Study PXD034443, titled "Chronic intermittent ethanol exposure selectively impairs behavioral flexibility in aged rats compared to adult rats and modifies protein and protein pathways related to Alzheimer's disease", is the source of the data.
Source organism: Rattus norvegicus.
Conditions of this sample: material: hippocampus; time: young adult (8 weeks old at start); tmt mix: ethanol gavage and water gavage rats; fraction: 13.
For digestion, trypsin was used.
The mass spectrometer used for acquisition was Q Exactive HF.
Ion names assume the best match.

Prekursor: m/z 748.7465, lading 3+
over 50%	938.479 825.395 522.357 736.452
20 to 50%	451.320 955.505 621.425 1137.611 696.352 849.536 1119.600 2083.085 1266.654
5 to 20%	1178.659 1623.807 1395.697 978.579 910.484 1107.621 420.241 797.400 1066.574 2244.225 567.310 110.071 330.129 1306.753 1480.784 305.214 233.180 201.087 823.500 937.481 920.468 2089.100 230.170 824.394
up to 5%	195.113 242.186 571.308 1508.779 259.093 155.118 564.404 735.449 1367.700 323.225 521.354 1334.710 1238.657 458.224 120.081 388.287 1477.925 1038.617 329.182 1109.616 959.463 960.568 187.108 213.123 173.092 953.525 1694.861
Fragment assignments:
mz,ion
451.320,y1 +K(tmtpro)
522.357,y2 +A
621.425,y3 +V
736.452,y4 +D
849.536,y5 +I
978.579,y6 +E
1107.621,y7 +E
1178.659,y8 +A
1066.574,b6
1137.611,b7 +A
1266.654,b8 +E
1395.697,b9 +E
1508.779,b10 +I
1623.807,b11 +D
960.568,y6-18
1119.600,b7-18
1109.616,a7
1238.657,a8
1367.700,a9
1480.784,a10
2244.225,parent
173.092,AE-28 internal
201.087,AE internal
259.093,EE internal
330.129,AEE internal
120.081,F immonium
305.214,whole tag
Possible identities: {"DFEELK(tmtpro)AEEIDVAK(tmtpro)": "99%"}
Mods: a TMTpro tag on K6 and a TMTpro tag on K14; Molecular formula: C88[13C]14H164N18[15N]4O33; From protein: Microtubule-associated protein 1B (Map1b, P15205); Species: Rattus norvegicus; Precursor neutral mass: 2243.218 Da